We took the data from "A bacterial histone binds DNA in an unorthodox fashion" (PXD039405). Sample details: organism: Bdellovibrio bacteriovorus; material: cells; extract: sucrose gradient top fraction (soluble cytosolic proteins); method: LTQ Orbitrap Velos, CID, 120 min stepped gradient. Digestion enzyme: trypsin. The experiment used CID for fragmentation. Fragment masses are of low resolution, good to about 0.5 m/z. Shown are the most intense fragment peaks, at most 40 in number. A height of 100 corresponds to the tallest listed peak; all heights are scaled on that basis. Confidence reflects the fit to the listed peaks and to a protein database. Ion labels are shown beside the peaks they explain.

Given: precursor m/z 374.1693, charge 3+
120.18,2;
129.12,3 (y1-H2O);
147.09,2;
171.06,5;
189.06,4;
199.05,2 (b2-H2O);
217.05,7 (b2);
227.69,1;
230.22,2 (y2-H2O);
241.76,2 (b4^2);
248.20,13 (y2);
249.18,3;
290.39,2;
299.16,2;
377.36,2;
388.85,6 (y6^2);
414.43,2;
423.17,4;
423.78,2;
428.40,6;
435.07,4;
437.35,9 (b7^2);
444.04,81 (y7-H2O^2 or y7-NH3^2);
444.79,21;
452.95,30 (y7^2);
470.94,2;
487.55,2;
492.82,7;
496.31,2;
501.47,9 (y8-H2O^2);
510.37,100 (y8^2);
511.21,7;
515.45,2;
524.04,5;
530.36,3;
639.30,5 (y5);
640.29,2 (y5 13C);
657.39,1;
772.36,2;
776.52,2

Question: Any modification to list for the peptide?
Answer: Modifications to report: none.

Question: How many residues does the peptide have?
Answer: Number of residues: 9.

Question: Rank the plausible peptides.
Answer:
- TDQHDFETK - very high, 99%

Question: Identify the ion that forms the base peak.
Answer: The ion y8^2 accounts for m/z 510.37: the last 8 residues (DQHDFETK), charge 2+.

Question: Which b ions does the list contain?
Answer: b2, b4 and b7.

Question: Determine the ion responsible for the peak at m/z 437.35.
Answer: The identity of the m/z 437.35 peak is b7^2: the first 7 residues (TDQHDFE), charge 2+.

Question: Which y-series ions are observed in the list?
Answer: y2, y5, y6, y7 and y8.